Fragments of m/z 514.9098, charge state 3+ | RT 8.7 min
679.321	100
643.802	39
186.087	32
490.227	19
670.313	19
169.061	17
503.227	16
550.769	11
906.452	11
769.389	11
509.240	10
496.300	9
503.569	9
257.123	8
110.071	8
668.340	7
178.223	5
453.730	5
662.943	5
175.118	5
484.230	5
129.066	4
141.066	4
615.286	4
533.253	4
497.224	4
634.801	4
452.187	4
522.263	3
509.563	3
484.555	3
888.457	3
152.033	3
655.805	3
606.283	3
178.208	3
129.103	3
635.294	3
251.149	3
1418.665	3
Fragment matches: 175.118 -> y1 | 496.300 -> y4 | 668.340 -> y6 | 769.389 -> y7 | 906.452 -> y8 | 453.730 -> y8++ | 522.263 -> y9++ | 550.769 -> y10++ | 615.286 -> y11++ | 643.802 -> y12++ | 679.321 -> y13++ | 186.087 -> b2 | 257.123 -> b3 | 606.283 -> y11-H2O++ | 634.801 -> y12-H2O++ | 635.294 -> y12-NH3++ | 670.313 -> y13-H2O++ | 169.061 -> b2-NH3 | 129.066 -> internal AG | 110.071 -> Imm-H
Possible sequences:
1) GQAGEGHHTGDLAHR [firm, 99%]
PTMs: none
Calculated monoisotopic mass: 1541.7083 Da
Precursor mass error: -0.5 ppm
Explained intensity: 73%
Bonds covered: 10 of 14
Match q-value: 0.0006
Specificity: one end was not made by the enzyme
Stretches of unproven order: G1-Q2, G10-D11, L12-H14

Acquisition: Sample conditions: run type: standard; material: synthetic tryptic peptide pool. Tandem mass spectra were obtained on Orbitrap Fusion ETD by means of HCD fragmentation. Origin: chemical peptide synthesis.